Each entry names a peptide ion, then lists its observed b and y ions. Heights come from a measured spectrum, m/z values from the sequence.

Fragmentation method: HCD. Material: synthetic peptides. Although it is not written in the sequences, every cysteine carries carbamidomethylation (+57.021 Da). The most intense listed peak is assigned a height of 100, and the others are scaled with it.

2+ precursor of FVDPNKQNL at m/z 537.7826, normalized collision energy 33
mz[132.102]=8 (y(1))
mz[246.145]=6 (y(2))
mz[247.144]=58 (b(2))
mz[357.201]=18 (y(6)++)
mz[362.171]=33 (b(3))
mz[374.203]=5 (y(3))
mz[414.714]=3 (y(7)++)
mz[415.214]=2 (b(7)++)
mz[459.224]=1 (b(4))
mz[502.298]=24 (y(4))
mz[573.267]=2 (b(5))
mz[616.341]=13 (y(5))
mz[701.362]=4 (b(6))
mz[713.394]=100 (y(6))
mz[828.421]=48 (y(7))
mz[829.420]=26 (b(7))
mz[927.489]=5 (y(8))
mz[943.463]=4 (b(8))

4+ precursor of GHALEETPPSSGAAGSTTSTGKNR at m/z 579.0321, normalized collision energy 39
mz[175.119]=38 (y(1))
mz[195.088]=6 (b(2))
mz[237.643]=5 (y(4)++)
mz[266.125]=16 (b(3))
mz[288.167]=8 (y(5)++)
mz[289.162]=30 (y(2))
mz[331.683]=11 (y(6)++)
mz[379.209]=7 (b(4))
mz[382.206]=12 (y(7)++)
mz[417.257]=11 (y(3))
mz[418.201]=27 (b(8)++)
mz[432.730]=22 (y(8)++)
mz[474.278]=59 (y(4))
mz[493.578]=25 (y(16)+++)
mz[504.757]=65 (y(10)++)
mz[508.251]=10 (b(5))
mz[540.276]=76 (y(11)++)
mz[575.326]=51 (y(5))
mz[575.794]=21 (y(12)++)
mz[604.305]=48 (y(13)++)
mz[637.294]=13 (b(6))
mz[647.821]=51 (y(14)++)
mz[662.358]=100 (y(6))
mz[683.335]=10 (y(21)+++)
mz[691.337]=62 (y(15)++)
mz[739.863]=43 (y(16)++)
mz[763.406]=87 (y(7))
mz[835.394]=55 (b(8))
mz[864.453]=65 (y(8))
mz[951.485]=44 (y(9))
mz[1008.507]=100 (y(10))
mz[1079.544]=57 (y(11))
mz[1150.581]=13 (y(12))
mz[1207.603]=16 (y(13))
mz[1294.635]=11 (y(14))
mz[1381.667]=10 (y(15))

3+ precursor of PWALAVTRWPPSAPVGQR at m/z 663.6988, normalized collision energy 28
mz[175.119]=3 (y(1))
mz[278.664]=1 (y(5)++)
mz[284.139]=30 (b(2))
mz[355.176]=23 (b(3))
mz[448.261]=5 (b(8)++)
mz[454.751]=10 (y(9)++)
mz[468.261]=6 (b(4))
mz[539.298]=5 (b(5))
mz[541.301]=5 (b(9)++)
mz[547.791]=1 (y(10)++)
mz[556.320]=4 (y(5))
mz[589.827]=4 (b(10)++)
mz[625.841]=3 (y(11)++)
mz[627.357]=1 (y(6))
mz[638.353]=2 (b(11)++)
mz[676.365]=10 (y(12)++)
mz[714.389]=1 (y(7))
mz[725.899]=20 (y(13)++)
mz[761.418]=41 (y(14)++)
mz[811.442]=12 (y(8))
mz[817.960]=36 (y(15)++)
mz[853.478]=100 (y(16)++)
mz[895.515]=5 (b(8))
mz[908.495]=8 (y(9))
mz[946.518]=28 (y(17)++)
mz[1081.594]=4 (b(9))
mz[1094.574]=2 (y(10))
mz[1634.912]=1 (y(15))

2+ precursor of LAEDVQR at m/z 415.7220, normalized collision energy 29
mz[175.119]=28 (y(1))
mz[185.128]=27 (b(2))
mz[303.178]=4 (y(2))
mz[402.246]=34 (y(3))
mz[517.273]=27 (y(4))
mz[646.315]=100 (y(5))
mz[717.353]=82 (y(6))

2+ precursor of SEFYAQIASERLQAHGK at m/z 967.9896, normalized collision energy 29
mz[204.134]=18 (y(2))
mz[217.082]=41 (b(2))
mz[341.193]=37 (y(3))
mz[364.150]=55 (b(3))
mz[412.230]=28 (y(4))
mz[527.214]=22 (b(4))
mz[598.251]=19 (b(5))
mz[669.368]=14 (y(12)++)
mz[704.886]=28 (y(13)++)
mz[726.309]=17 (b(6))
mz[786.418]=32 (y(14)++)
mz[809.474]=16 (y(7))
mz[839.393]=16 (b(7))
mz[859.952]=32 (y(15)++)
mz[866.426]=24 (b(15)++)
mz[894.937]=17 (b(16)++)
mz[1025.549]=26 (y(9))
mz[1096.586]=100 (y(10))
mz[1209.670]=55 (y(11))
mz[1337.728]=31 (y(12))
mz[1395.690]=14 (b(12))
mz[1408.766]=36 (y(13))
mz[1523.749]=27 (b(13))
mz[1594.786]=33 (b(14))
mz[1731.845]=11 (b(15))

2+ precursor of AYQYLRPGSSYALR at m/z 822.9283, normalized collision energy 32
mz[175.119]=73 (y(1))
mz[235.108]=17 (b(2))
mz[363.166]=37 (b(3))
mz[503.775]=5 (y(9)++)
mz[526.230]=17 (b(4))
mz[609.336]=4 (y(5))
mz[641.849]=5 (y(11)++)
mz[679.330]=6 (b(12)++)
mz[795.415]=32 (b(6))
mz[850.442]=100 (y(8))
mz[1123.553]=11 (b(10))
mz[1286.616]=7 (b(11))
mz[1357.654]=21 (b(12))
mz[1470.738]=26 (b(13))

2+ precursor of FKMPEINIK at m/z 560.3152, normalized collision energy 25
mz[147.113]=5 (y(1))
mz[260.197]=1 (y(2))
mz[276.171]=56 (b(2))
mz[357.213]=1 (y(6)++)
mz[374.240]=3 (y(3))
mz[407.211]=39 (b(3))
mz[422.733]=3 (y(7)++)
mz[486.781]=12 (y(8)++)
mz[504.264]=1 (b(4))
mz[616.366]=1 (y(5))
mz[633.307]=1 (b(5))
mz[713.419]=100 (y(6))
mz[746.391]=1 (b(6))
mz[844.460]=96 (y(7))
mz[860.433]=5 (b(7))
mz[973.518]=3 (b(8))

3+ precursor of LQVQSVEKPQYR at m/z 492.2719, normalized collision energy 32
mz[175.119]=6 (y(1))
mz[242.150]=64 (b(2))
mz[282.150]=7 (y(4)++)
mz[338.182]=7 (y(2))
mz[341.218]=5 (b(3))
mz[346.198]=8 (y(5)++)
mz[410.719]=6 (y(6)++)
mz[460.253]=8 (y(7)++)
mz[466.241]=4 (y(3))
mz[469.277]=1 (b(4))
mz[503.769]=46 (y(8)++)
mz[556.309]=1 (b(5))
mz[563.294]=100 (y(4))
mz[567.799]=31 (y(9)++)
mz[617.333]=74 (y(10)++)
mz[681.362]=14 (y(11)++)
mz[691.389]=31 (y(5))
mz[820.431]=39 (y(6))
mz[919.500]=14 (y(7))
mz[1006.532]=48 (y(8))
mz[1134.590]=7 (y(9))
mz[1233.659]=1 (y(10))